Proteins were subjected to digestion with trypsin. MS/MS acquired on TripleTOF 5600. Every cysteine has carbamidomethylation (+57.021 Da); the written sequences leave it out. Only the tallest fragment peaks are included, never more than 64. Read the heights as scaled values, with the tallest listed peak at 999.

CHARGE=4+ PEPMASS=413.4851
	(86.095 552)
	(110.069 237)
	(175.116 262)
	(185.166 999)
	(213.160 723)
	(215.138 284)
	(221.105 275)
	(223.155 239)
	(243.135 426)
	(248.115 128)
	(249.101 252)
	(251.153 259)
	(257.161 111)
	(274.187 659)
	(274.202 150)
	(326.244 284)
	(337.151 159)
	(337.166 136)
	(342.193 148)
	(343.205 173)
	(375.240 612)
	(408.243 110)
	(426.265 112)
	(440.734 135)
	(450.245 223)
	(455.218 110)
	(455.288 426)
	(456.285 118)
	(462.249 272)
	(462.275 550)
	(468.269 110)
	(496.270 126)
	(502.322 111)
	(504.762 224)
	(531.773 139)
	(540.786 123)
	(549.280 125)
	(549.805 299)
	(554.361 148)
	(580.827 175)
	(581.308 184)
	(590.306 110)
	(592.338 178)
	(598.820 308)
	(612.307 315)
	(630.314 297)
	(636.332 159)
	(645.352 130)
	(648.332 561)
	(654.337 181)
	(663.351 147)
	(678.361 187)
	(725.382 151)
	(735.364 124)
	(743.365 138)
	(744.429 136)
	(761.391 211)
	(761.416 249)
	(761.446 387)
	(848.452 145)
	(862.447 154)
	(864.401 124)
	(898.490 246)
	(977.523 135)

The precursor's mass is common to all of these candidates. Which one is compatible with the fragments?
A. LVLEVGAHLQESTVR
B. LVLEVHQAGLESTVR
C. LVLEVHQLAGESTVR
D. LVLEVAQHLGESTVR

Candidate D, LVLEVAQHLGESTVR. The matched b and y ions number 11 for A, 12 for B, 12 for C and 14 for D.

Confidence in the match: 0.99
Fragment annotation:
m/z 175.12: y1
m/z 274.19: y2
m/z 375.24: y3
m/z 462.28: y4
m/z 648.33: y6
m/z 761.42: y7
m/z 898.49: y8
m/z 549.28: y10²⁺
m/z 598.82: y11²⁺
m/z 663.35: y12²⁺
m/z 213.16: b2
m/z 326.24: b3
m/z 455.29: b4
m/z 554.36: b5
m/z 257.16: y2-NH3
m/z 630.31: y6-H2O
m/z 440.73: y8-H2O²⁺
m/z 504.76: y9-H2O²⁺
m/z 590.31: y11-NH3²⁺
m/z 654.34: y12-H2O²⁺
m/z 185.17: a2
m/z 215.14: int(LE-CO)
m/z 243.14: int(LE)
m/z 450.25: int(AQHL)
m/z 86.10: L/I immonium
m/z 110.07: H immonium